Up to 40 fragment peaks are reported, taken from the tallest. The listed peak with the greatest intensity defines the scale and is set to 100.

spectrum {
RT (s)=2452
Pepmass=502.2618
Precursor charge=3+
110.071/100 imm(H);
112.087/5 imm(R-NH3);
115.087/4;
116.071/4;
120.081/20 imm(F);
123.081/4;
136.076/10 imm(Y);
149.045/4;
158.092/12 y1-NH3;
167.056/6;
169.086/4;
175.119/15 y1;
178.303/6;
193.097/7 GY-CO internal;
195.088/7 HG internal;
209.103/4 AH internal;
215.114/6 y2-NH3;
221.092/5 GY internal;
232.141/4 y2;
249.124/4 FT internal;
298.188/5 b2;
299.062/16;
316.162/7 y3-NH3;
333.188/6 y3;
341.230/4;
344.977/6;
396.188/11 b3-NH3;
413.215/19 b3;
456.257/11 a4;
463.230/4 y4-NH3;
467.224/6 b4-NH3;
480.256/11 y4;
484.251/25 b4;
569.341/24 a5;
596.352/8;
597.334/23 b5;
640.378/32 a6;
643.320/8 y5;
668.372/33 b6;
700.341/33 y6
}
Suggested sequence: [Formyl]-IRDAIAHGYFTGR
Probability correct: 90%
Modified residues: formylation on the N-terminus
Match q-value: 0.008
Order not shown by the fragments: I1-R2

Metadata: The sample originates from Scylla paramamosain. Digestion: trypsin. Measured on Orbitrap Fusion Lumos (HCD).